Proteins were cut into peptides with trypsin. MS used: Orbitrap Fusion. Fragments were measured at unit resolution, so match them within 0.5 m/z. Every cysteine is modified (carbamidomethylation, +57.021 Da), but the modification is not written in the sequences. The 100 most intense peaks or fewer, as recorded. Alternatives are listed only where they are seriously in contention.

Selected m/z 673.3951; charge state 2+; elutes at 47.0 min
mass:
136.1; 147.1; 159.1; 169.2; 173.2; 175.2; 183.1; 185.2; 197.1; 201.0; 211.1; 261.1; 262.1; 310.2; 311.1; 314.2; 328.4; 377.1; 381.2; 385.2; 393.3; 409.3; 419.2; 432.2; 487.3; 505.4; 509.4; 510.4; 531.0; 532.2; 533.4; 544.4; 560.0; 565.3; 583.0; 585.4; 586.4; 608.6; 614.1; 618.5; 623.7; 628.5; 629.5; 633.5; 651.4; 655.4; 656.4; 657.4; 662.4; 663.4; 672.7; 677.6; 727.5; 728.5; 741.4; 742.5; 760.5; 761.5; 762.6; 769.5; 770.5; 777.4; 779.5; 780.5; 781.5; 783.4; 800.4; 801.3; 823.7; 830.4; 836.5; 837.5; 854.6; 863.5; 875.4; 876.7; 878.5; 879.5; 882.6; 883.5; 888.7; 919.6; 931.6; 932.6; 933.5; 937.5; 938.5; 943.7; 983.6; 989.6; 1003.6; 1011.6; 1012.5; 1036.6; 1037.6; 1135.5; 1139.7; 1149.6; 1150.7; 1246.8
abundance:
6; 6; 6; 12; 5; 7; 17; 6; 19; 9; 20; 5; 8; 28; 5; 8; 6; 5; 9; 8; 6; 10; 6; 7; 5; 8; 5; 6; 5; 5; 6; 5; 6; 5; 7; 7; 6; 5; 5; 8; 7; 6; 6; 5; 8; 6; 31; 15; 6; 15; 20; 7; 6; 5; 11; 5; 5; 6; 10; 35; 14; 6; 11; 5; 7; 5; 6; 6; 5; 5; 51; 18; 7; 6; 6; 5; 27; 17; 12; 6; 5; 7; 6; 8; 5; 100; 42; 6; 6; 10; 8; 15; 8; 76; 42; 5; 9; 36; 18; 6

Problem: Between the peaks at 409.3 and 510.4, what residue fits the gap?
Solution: It works out to 101.1, which fits threonine (T) (residue mass 101.0).

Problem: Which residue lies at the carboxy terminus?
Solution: Arginine, written R.

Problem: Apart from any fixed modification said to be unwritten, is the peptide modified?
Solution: No, nothing to report.

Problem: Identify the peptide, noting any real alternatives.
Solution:
1. VPIVTGGTGLYLR - 99%

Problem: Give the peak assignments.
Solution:
- imm. Y, 136.1
- a2, 169.2
- y1, 175.2
- b2, 197.1
- b3, 310.2
- a4 or y7-18^2, 381.2
- b4, 409.3
- b5, 510.4
- y7-18, 761.5
- y7, 779.5
- y7 iso1, 780.5
- y8, 836.5
- y8 iso1, 837.5
- y9-18, 919.6
- y9, 937.5
- y9 iso1, 938.5
- y10, 1036.6
- y10 iso1, 1037.6
- y11, 1149.6
- y11 iso1, 1150.7
- y12, 1246.8

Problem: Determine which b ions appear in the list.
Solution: b2, b3, b4 and b5.

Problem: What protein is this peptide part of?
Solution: tRNA dimethylallyltransferase 9 (IPT9, Q9C5J6), residues 141 to 153 (shared; other genes: 2).

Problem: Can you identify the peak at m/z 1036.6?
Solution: m/z 1036.6 = y10; the last 10 residues (VTGGTGLYLR), charge 1+.

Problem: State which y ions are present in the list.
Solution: y1, y7, y8, y9, y10, y11 and y12.